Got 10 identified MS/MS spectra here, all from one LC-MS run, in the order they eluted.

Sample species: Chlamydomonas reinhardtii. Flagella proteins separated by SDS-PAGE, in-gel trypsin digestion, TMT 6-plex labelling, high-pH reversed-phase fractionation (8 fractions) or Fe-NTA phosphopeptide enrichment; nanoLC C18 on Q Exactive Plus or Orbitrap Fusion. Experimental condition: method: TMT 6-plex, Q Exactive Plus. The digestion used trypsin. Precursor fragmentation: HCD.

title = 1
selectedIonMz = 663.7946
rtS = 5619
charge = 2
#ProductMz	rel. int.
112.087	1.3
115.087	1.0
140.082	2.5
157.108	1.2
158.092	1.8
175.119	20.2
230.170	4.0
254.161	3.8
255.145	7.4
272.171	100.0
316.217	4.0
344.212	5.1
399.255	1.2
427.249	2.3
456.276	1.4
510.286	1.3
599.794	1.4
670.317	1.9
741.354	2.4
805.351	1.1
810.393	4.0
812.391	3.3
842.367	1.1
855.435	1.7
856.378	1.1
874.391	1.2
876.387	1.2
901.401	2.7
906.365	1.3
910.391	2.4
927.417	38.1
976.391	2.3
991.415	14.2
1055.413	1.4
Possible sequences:
* (tmt)-NM(ox)M(ox)C(cam)AADPR - fairly high, 90%
Monoisotopic mass: 1325.5729 Da | Matched intensity: 70% | Residues the ladder does not order: M2-D7
Peaks accounted for:
- y1, 175.119
- y2, 272.171
- b1, 344.212
- b7, 1055.413
- y1-H2O, 157.108
- y1-NH3, 158.092
- y2-H2O, 254.161
- y2-NH3, 255.145
- b2-CH4SO, 427.249
- b5-CH4SO, 805.351
- b6-CH4SO, 876.387
- b7-CH4SO, 991.415
- a1, 316.217
- R-NH3 immonium, 112.087
- whole tag, 230.170

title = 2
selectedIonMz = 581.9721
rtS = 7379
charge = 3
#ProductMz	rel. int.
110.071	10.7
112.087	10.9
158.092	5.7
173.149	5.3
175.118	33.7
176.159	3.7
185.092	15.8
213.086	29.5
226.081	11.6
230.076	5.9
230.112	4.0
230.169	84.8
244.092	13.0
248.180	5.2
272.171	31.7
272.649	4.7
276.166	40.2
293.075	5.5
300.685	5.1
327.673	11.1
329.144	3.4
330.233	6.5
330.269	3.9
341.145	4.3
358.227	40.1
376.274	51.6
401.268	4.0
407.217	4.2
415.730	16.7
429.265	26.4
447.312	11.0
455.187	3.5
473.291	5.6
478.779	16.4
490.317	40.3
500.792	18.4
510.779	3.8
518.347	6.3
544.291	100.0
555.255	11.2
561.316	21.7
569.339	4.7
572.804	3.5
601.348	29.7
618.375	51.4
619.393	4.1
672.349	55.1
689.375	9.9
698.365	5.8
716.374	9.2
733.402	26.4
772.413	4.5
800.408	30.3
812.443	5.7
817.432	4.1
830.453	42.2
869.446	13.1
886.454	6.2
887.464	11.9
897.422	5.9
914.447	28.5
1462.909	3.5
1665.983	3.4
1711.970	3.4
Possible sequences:
* (tmt)-QADQQNPDQNK(tmt) - high, 99%
Monoisotopic mass: 1742.8953 Da | Matched intensity: 67% | Residues the ladder does not order: none
Peaks accounted for:
- y1, 376.274
- y2, 490.317
- y3, 618.375
- y4, 733.402
- y5, 830.453
- y5^2, 415.730
- b1, 358.227
- b2, 429.265
- b3, 544.291
- b4, 672.349
- b5, 800.408
- b6, 914.447
- y2-NH3, 473.291
- y3-NH3, 601.348
- y4-NH3, 716.374
- y5-H2O, 812.443
- y5-NH3^2, 407.217
- b6-NH3, 897.422
- a1, 330.233
- a2, 401.268
- a5, 772.413
- a6, 886.454
- internal-PD-CO, 185.092
- internal-PD, 213.086
- internal-DQ, 244.092
- internal-PDQ, 341.145
- internal-QNPD, 455.187
- whole tag, 230.169

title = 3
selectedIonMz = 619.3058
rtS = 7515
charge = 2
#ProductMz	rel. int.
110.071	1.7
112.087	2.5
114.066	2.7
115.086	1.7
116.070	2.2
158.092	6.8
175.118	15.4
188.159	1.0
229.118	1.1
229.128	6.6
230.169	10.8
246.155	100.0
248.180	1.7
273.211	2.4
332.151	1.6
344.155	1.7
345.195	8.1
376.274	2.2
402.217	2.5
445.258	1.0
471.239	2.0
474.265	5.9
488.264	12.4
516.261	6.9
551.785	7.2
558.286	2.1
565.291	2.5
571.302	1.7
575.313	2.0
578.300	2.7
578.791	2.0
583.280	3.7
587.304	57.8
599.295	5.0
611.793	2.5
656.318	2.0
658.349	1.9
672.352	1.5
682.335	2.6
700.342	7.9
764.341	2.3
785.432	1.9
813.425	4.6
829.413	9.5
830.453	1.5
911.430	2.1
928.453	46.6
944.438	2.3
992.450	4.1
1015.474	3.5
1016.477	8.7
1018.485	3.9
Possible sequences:
* (tmt)-DGNM(ox)TLDAR - high, 99%
Monoisotopic mass: 1236.5971 Da | Matched intensity: 82% | Residues the ladder does not order: L6-D7
Peaks accounted for:
- y1, 175.118
- y2, 246.155
- y4, 474.265
- y5, 575.313
- b1, 345.195
- b2, 402.217
- b3, 516.261
- b5, 764.341
- b7, 992.450
- y1-NH3, 158.092
- y2-NH3, 229.128
- y3-NH3, 344.155
- y5-NH3, 558.286
- y6-CH4SO, 658.349
- y8-CH4SO, 829.413
- b4-CH4SO, 599.295
- b5-CH4SO, 700.342
- b6-CH4SO, 813.425
- b7-CH4SO, 928.453
- a3, 488.264
- precursor-CH4SO^2, 587.304
- internal-LD, 229.118
- R-NH3 immonium, 112.087
- whole tag, 230.169

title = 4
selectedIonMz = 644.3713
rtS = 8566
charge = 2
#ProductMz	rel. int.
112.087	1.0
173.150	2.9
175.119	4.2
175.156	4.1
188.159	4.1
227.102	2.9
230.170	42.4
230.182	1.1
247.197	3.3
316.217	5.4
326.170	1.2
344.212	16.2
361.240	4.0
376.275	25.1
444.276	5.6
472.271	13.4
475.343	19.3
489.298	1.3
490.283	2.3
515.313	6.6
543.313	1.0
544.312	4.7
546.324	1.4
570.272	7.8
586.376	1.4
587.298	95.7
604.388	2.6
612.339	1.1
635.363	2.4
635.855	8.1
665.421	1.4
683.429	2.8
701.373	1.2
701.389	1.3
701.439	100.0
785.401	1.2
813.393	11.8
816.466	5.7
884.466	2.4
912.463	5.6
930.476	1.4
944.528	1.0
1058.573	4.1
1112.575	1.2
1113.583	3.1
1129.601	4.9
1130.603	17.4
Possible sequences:
* (tmt)-NQDPEVK(tmt) - high, 99%
Monoisotopic mass: 1286.7236 Da | Matched intensity: 83% | Residues the ladder does not order: none
Peaks accounted for:
- y1, 376.275
- y2, 475.343
- y3, 604.388
- y4, 701.439
- y5, 816.466
- y6, 944.528
- b1, 344.212
- b2, 472.271
- b3, 587.298
- b5, 813.393
- b6, 912.463
- y3-H2O, 586.376
- y4-H2O, 683.429
- b3-NH3, 570.272
- a1, 316.217
- a2, 444.276
- a5, 785.401
- a6, 884.466
- precursor-H2O^2, 635.363
- precursor-NH3^2, 635.855
- internal-PE, 227.102
- internal-PEV, 326.170
- whole tag, 230.170

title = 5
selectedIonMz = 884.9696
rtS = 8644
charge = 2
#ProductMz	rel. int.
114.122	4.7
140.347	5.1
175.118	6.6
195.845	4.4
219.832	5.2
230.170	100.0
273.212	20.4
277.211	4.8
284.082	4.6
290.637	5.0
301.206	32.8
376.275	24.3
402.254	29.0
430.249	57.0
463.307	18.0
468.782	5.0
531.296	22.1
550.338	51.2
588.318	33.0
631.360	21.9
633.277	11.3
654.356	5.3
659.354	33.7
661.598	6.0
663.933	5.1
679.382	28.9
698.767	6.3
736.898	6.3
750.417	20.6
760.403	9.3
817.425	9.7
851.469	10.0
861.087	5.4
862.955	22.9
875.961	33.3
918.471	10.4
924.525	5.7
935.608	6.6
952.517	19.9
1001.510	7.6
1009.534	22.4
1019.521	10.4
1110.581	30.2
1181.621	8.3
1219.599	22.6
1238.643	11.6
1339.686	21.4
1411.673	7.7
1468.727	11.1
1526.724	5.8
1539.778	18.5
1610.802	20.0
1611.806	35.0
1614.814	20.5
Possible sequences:
* (tmt)-AETGATGTTAESSK(tmt) - high, 99%
Monoisotopic mass: 1767.9256 Da | Matched intensity: 76% | Residues the ladder does not order: none
Peaks accounted for:
- y1, 376.275
- y2, 463.307
- y3, 550.338
- y4, 679.382
- y5, 750.417
- y6, 851.469
- y7, 952.517
- y8, 1009.534
- y9, 1110.581
- y10, 1181.621
- y11, 1238.643
- y12, 1339.686
- y13, 1468.727
- b1, 301.206
- b2, 430.249
- b3, 531.296
- b4, 588.318
- b5, 659.354
- b6, 760.403
- b7, 817.425
- b8, 918.471
- b9, 1019.521
- b11, 1219.599
- b9-H2O, 1001.510
- a1, 273.212
- a2, 402.254
- a5, 631.360
- precursor-H2O^2, 875.961
- whole tag, 230.170

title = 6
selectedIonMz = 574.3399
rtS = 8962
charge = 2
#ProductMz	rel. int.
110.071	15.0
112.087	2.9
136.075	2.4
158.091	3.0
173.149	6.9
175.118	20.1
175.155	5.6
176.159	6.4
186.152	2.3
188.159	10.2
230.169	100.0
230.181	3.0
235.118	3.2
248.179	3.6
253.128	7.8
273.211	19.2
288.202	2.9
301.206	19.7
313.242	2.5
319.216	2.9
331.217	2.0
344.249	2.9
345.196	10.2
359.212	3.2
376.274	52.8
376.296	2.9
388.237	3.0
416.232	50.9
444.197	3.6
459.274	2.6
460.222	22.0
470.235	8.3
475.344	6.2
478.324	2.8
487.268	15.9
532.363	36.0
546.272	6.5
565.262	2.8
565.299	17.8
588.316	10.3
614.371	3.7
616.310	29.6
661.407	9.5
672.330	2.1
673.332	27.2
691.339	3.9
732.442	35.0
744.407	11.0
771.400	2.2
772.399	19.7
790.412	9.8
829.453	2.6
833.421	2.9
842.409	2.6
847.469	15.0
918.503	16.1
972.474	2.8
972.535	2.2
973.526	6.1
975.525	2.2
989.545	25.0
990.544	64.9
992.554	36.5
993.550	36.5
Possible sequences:
* (tmt)-ADAEGVK(tmt) - high, 99%
Monoisotopic mass: 1146.6650 Da | Matched intensity: 54% | Residues the ladder does not order: none
Peaks accounted for:
- y1, 376.274
- y2, 475.344
- y3, 532.363
- y4, 661.407
- y5, 732.442
- y6, 847.469
- b1, 301.206
- b2, 416.232
- b3, 487.268
- b4, 616.310
- b5, 673.332
- b6, 772.399
- y6-H2O, 829.453
- a1, 273.211
- a2, 388.237
- a3, 459.274
- a4, 588.316
- a6, 744.407
- whole tag, 230.169

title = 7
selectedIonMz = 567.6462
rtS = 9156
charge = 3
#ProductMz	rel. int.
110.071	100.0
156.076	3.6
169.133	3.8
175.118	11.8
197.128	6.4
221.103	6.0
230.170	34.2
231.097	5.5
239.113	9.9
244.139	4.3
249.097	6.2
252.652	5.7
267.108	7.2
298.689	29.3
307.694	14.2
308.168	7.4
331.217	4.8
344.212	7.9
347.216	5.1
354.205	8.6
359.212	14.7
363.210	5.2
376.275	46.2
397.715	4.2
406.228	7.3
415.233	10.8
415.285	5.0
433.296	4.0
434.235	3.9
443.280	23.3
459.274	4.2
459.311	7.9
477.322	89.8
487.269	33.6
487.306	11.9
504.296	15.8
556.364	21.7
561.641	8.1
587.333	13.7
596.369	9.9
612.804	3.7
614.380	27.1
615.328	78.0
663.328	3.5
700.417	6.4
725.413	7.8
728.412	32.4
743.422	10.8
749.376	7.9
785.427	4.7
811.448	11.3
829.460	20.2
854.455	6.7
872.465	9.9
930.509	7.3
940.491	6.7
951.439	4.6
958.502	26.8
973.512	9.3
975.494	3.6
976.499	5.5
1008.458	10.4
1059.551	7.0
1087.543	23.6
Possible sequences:
* (tmt)-EQQLTEEHTK(tmt) - high, 99%
Monoisotopic mass: 1699.9147 Da | Matched intensity: 78% | Residues the ladder does not order: none
Peaks accounted for:
- y1, 376.275
- y2, 477.322
- y3, 614.380
- y3^2, 307.694
- y4, 743.422
- y5, 872.465
- y6, 973.512
- b1, 359.212
- b2, 487.269
- b3, 615.328
- b4, 728.412
- b5, 829.460
- b6, 958.502
- b7, 1087.543
- b8^2, 612.804
- b9^2, 663.328
- y2-H2O, 459.311
- y3-H2O, 596.369
- y3-H2O^2, 298.689
- y4-H2O, 725.413
- y4-H2O^2, 363.210
- y5-H2O, 854.455
- b5-H2O, 811.448
- b6-H2O, 940.491
- a1, 331.217
- a2, 459.274
- a3, 587.333
- a4, 700.417
- a6, 930.509
- a7, 1059.551
- precursor-H2O^3, 561.641
- internal-HT-H2O, 221.103
- internal-TE, 231.097
- internal-HT, 239.113
- internal-EH-H2O, 249.097
- internal-EH, 267.108
- H immonium, 110.071
- whole tag, 230.170
Probable co-eluting peptide: (tmt)-NVIHGSDSVESATR [z=3] - y1 175.118, y4 434.235, b2 443.280, b3 556.364, y7 749.376, y9 951.439, y10 1008.458

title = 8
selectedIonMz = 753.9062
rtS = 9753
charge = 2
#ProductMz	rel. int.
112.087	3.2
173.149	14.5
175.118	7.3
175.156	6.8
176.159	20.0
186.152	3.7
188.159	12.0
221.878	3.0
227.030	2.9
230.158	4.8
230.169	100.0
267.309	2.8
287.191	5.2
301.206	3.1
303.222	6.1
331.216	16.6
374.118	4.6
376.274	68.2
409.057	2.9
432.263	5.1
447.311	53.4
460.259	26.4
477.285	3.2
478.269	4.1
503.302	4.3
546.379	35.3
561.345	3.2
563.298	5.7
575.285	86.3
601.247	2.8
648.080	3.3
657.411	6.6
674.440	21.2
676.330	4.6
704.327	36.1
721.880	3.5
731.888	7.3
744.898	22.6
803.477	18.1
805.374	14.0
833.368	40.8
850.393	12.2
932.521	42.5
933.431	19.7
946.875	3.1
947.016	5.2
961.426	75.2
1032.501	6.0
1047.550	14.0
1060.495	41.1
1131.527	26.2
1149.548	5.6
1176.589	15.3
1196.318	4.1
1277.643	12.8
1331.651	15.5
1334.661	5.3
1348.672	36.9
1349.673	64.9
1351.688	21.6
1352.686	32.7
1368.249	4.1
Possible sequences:
* (tmt)-TEDEEQVAK(tmt) - high, 99%
Monoisotopic mass: 1505.7979 Da | Matched intensity: 70% | Residues the ladder does not order: none
Peaks accounted for:
- y1, 376.274
- y2, 447.311
- y3, 546.379
- y4, 674.440
- y5, 803.477
- y6, 932.521
- y7, 1047.550
- y8, 1176.589
- b1, 331.216
- b2, 460.259
- b3, 575.285
- b4, 704.327
- b5, 833.368
- b6, 961.426
- b7, 1060.495
- b8, 1131.527
- y4-NH3, 657.411
- a1, 303.222
- a2, 432.263
- a4, 676.330
- a5, 805.374
- a6, 933.431
- a7, 1032.501
- precursor-H2O^2, 744.898
- internal-EDE, 374.118
- whole tag, 230.169

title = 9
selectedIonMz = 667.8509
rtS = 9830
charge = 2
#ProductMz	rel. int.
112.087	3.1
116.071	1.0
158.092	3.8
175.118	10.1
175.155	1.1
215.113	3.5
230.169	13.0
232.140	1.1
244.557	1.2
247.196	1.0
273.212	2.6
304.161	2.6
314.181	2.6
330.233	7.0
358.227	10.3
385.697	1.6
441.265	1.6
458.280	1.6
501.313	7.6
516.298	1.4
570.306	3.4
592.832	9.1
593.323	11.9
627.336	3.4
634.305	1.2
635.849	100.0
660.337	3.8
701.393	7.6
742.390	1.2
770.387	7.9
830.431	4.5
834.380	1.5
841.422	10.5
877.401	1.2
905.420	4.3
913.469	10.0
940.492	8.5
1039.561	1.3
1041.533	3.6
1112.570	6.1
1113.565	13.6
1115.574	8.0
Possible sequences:
* (tmt)-QM(ox)EAEAVVGR - high, 99%
Monoisotopic mass: 1333.6863 Da | Matched intensity: 75% | Residues the ladder does not order: A4-E5
Peaks accounted for:
- y1, 175.118
- y2, 232.140
- y5, 501.313
- y7, 701.393
- y8, 830.431
- b1, 358.227
- b3, 634.305
- b5, 834.380
- b6, 905.420
- y1-NH3, 158.092
- y2-NH3, 215.113
- y3-NH3, 314.181
- y9-CH4SO, 913.469
- b2-CH4SO, 441.265
- b3-CH4SO, 570.306
- b5-CH4SO, 770.387
- b6-CH4SO, 841.422
- b7-CH4SO, 940.492
- b8-CH4SO, 1039.561
- a1, 330.233
- precursor-CH4SO^2, 635.849
- R-NH3 immonium, 112.087
- whole tag, 230.169

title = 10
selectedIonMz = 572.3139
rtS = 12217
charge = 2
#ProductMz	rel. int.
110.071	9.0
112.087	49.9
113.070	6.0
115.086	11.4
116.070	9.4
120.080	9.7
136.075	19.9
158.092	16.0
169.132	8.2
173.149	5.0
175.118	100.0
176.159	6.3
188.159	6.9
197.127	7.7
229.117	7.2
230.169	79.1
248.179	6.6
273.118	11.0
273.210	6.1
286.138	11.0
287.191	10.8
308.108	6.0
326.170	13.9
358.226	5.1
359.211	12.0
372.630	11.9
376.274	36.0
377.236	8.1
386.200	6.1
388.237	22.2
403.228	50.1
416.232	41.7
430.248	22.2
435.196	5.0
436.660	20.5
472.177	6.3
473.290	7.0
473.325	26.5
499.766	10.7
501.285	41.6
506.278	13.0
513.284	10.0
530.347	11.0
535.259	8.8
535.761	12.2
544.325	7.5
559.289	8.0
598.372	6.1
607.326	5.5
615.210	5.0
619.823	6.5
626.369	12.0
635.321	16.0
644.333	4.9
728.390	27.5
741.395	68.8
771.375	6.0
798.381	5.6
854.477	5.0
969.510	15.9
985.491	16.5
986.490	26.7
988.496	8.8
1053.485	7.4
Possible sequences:
* (tmt)-GEPLDLDR - high, 99%
Monoisotopic mass: 1142.6134 Da | Matched intensity: 51% | Residues the ladder does not order: none
Peaks accounted for:
- y1, 175.118
- y3, 403.228
- y6, 728.390
- b1, 287.191
- b2, 416.232
- b3, 513.284
- b4, 626.369
- b5, 741.395
- b6, 854.477
- b7, 969.510
- y1-NH3, 158.092
- y2-NH3, 273.118
- y3-NH3, 386.200
- a2, 388.237
- a4, 598.372
- internal-PLD, 326.170
- R-NH3 immonium, 112.087
- whole tag, 230.169